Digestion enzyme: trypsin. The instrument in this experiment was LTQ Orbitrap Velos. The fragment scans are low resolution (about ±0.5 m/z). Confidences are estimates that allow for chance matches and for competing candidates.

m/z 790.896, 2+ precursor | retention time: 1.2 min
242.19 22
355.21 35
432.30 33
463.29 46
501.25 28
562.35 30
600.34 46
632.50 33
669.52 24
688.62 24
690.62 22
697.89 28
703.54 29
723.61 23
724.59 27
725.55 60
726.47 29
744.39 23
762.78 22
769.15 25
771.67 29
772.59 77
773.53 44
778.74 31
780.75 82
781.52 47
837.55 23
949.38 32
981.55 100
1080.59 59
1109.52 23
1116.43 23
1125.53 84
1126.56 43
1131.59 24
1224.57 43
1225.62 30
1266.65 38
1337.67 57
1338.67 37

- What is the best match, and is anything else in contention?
  1) DAQWVDYATVTALK (very strong, 99%)

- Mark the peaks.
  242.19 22 y2-H2O
355.21 35 none
432.30 33 y4
463.29 46 none
501.25 28 b4
562.35 30 none
600.34 46 b5
632.50 33 y6
669.52 24 none
688.62 24 none
690.62 22 none
697.89 28 y12++
703.54 29 y7
723.61 23 none
724.59 27 y13-H2O++
725.55 60 none
726.47 29 none
744.39 23 none
762.78 22 none
769.15 25 none
771.67 29 none
772.59 77 none
773.53 44 none
778.74 31 none
780.75 82 none
781.52 47 none
837.55 23 none
949.38 32 b8
981.55 100 y9
1080.59 59 y10
1109.52 23 none
1116.43 23 none
1125.53 84 none
1126.56 43 none
1131.59 24 b10-H2O
1224.57 43 none
1225.62 30 none
1266.65 38 y11
1337.67 57 none
1338.67 37 none